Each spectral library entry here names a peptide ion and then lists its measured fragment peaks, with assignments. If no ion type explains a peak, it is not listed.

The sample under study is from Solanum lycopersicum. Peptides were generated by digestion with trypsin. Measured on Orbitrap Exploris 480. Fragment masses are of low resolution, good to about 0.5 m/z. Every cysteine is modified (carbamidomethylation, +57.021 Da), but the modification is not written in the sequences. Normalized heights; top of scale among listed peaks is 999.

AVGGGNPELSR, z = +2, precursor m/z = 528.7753
- m/z 143.0 intensity 457 assignment a2
- m/z 171.1 intensity 168 assignment b2
- m/z 175.1 intensity 49 assignment y1
- m/z 228.1 intensity 37 assignment b3
- m/z 301.2 intensity 130 assignment y5^2
- m/z 601.3 intensity 440 assignment y5
- m/z 602.3 intensity 83 assignment y5 iso1
- m/z 715.5 intensity 53 assignment y6
- m/z 772.4 intensity 89 assignment y7
- m/z 829.4 intensity 107 assignment y8
- m/z 830.4 intensity 45 assignment y8 iso1
- m/z 868.4 intensity 39 assignment y9-18
- m/z 886.4 intensity 999 assignment y9
- m/z 887.4 intensity 453 assignment y9 iso1
Conf.: firm, 99%